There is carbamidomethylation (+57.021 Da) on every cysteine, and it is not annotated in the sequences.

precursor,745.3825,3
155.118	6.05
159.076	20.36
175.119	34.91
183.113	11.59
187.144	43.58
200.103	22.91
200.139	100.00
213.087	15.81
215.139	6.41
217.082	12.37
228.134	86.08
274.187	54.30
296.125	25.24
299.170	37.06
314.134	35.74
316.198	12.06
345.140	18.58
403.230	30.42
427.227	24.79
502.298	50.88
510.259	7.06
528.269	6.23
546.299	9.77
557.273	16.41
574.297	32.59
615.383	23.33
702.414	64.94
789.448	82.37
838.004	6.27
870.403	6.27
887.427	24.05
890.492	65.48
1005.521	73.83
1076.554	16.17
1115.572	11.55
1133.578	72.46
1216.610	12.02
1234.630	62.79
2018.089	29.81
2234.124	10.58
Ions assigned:
mz,ion
175.119,y1
274.187,y2
403.230,y3
502.298,y4
615.383,y5
702.414,y6
789.448,y7
890.492,y8
1005.521,y9
1076.554,y10
1133.578,y11
1234.630,y12
228.134,b2
299.170,b3
427.227,b4
574.297,b5
887.427,b8
1115.572,y11-H2O
1216.610,y12-H2O
557.273,b5-NH3
870.403,b8-NH3
200.139,a2
2234.124,precursor
159.076,int. TG
187.144,int. TI-CO
200.103,int. AQ
213.087,int. PD
215.139,int. TI
217.082,int. DT
296.125,int. PDT-H2O
314.134,int. PDT
345.140,int. TGAD
528.269,int. PDTIT
Matches:
* NLAQFPDTITGADTSSLVEVR, very high
Modified residues: none
Error: +1.4 ppm
Share of listed intensity explained: 94%
Cleavages seen: 17 of 20
Taxon: Homo sapiens
Measured neutral mass: 2233.126 Da

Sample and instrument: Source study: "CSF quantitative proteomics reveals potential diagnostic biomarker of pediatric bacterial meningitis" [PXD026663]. The sample material stems from Homo sapiens. Label-free proteomics of cerebrospinal fluid from children with bacterial meningitis, viral meningitis and non-infected hospital controls. The aim is to find proteins that distinguish bacterial meningitis from the other groups as diagnostic biomarkers. Conditions of this sample: material: cerebrospinal fluid. Proteins were cut into peptides with trypsin. Instrument = Q Exactive. Fragment m/z values are singly charged equivalents where a charge could be assigned, and as recorded otherwise.